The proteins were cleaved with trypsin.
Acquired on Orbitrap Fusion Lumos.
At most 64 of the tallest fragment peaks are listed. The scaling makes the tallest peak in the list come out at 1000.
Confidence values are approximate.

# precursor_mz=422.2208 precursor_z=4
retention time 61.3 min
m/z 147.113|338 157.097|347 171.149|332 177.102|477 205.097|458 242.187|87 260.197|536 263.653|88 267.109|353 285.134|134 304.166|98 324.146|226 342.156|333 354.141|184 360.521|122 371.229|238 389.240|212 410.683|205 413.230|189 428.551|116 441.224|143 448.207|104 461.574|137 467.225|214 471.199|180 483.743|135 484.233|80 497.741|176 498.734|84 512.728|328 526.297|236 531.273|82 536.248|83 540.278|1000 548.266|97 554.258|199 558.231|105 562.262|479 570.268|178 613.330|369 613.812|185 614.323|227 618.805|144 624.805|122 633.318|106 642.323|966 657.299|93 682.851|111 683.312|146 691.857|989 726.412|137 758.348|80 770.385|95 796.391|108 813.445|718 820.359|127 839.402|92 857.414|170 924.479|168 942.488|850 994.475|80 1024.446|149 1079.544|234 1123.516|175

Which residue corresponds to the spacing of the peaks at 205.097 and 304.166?
The gap comes to 99.069. The residue that fits is valine (V), residue mass 99.068.

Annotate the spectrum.
y1 147.113; y2 260.197; y3 389.240; y4 526.297; y4++ 263.653; y5 613.330; y6 726.412; y7 813.445; y8 942.488; y9 1079.544; y9++ 540.278; y9+++ 360.521; y10++ 613.812; y11++ 642.323; y11+++ 428.551; y12++ 691.857; y12+++ 461.574; b2 205.097; b3 304.166; b14++ 770.385; y2-H2O 242.187; y3-H2O 371.229; y8-H2O 924.479; y9-H2O++ 531.273; y11-H2O++ 633.318; y12-H2O++ 682.851; a2 177.102; int. GV 157.097; int. HE 267.109; int. FH 285.134; int. GFH 342.156; int. HES 354.141; int. VGFH 441.224; int. HESL 467.225; int. GFHE 471.199

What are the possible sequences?
* FGVVGFHESLSHELK: almost certain

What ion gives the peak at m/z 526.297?
The identity of the m/z 526.297 peak is y4: the last 4 residues (HELK), charge 1+.

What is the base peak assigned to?
The peak at m/z 540.278 is y9++: the last 9 residues (HESLSHELK), charge 2+.